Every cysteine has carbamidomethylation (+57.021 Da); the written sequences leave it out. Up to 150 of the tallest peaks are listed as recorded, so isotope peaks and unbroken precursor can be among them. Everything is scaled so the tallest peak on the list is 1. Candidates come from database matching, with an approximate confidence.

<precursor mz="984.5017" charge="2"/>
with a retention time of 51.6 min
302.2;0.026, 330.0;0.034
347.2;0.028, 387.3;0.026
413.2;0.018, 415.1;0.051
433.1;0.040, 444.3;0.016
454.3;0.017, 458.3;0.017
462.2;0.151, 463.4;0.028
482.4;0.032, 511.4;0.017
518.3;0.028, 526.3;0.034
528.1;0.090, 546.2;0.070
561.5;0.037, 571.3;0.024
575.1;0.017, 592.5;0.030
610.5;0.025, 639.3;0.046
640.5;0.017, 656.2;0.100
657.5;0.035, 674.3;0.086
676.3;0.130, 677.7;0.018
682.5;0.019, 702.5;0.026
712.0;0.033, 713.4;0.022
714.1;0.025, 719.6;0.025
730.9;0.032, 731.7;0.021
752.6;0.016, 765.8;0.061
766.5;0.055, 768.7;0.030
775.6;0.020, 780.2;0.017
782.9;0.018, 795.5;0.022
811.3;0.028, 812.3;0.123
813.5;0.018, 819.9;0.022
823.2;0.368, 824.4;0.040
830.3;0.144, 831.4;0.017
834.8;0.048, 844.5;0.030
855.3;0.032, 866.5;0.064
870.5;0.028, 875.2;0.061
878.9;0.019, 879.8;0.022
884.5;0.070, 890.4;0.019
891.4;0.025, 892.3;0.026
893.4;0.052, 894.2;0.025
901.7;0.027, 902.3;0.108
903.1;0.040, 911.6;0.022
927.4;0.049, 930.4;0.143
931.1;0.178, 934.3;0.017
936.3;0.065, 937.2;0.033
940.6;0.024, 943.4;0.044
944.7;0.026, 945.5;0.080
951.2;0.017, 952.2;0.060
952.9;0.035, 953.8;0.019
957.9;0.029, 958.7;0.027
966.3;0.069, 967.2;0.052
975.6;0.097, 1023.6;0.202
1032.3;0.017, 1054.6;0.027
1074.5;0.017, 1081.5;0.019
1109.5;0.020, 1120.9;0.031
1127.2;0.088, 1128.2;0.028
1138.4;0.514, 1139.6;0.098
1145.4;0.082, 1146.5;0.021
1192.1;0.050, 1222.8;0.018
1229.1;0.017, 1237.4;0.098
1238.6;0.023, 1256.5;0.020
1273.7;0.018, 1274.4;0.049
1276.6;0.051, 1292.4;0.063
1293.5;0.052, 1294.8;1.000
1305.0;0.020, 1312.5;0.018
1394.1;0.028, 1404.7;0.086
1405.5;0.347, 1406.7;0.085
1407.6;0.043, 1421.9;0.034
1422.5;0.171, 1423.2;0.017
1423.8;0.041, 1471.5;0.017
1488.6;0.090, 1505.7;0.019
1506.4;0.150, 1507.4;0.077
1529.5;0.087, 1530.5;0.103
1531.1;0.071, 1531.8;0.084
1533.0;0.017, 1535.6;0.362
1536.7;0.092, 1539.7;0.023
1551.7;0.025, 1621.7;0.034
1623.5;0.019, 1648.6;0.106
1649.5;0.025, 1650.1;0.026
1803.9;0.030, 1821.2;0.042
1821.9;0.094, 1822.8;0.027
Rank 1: M[Oxidation]ATILQGVDSIFDVDTVK (almost certain)
Elemental formula: C86H142N20O30S
Calculated mass: 1966.9921 Da
Error: -1.7 ppm
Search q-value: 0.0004
Protein: Alanine--tRNA ligase (alaS_1, A0A136WHM0)
Protein positions: 232-249
Species: Anaerotignum neopropionicum
Peak assignments: y3-NH3 330.0; y3 347.2; b4-H2O 415.1; b4 433.1; y4 462.2; a5 518.3; b5-H2O 528.1; b5 546.2; b6-H2O 656.2; b6 674.3; y6 676.3; b7-H2O 713.4; b7-NH3 714.1; b8-H2O 812.3; b8-H2O isotope 813.5; y7 823.2; y7 isotope 824.4; b8 830.3; b8 isotope 831.4; b9-H2O 927.4; y8 936.3; y8 isotope 937.2; b9 945.5; precursor-H2O++ 975.6; y9 1023.6; y10 1138.4; b11 1145.4; b11 isotope 1146.5; y11 1237.4; y11 isotope 1238.6; b12-H2O 1274.4; y12-H2O 1276.6; b12 1292.4; b12 isotope 1293.5; y12 1294.8; y13-H2O 1404.7; y13-NH3 1405.5; y13 1422.5; b14-H2O 1488.6; b14 1506.4; b14 isotope 1507.4; y14 1535.6; y14 isotope 1536.7; b15 1621.7; y15 1648.6; y15 isotope 1649.5; b17 1821.9; b17 isotope 1822.8

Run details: The study covers Acetobacterium wieringae and Anaerotignum neopropionicum DSM 3847. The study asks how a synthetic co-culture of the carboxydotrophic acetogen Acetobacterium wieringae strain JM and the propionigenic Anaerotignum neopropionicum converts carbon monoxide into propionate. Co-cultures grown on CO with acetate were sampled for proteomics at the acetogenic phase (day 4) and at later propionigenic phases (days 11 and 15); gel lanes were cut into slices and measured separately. Cleaved with trypsin. Mass spectrometer LTQ Orbitrap, fragmentation CID. Fragment tolerance: 0.5 m/z.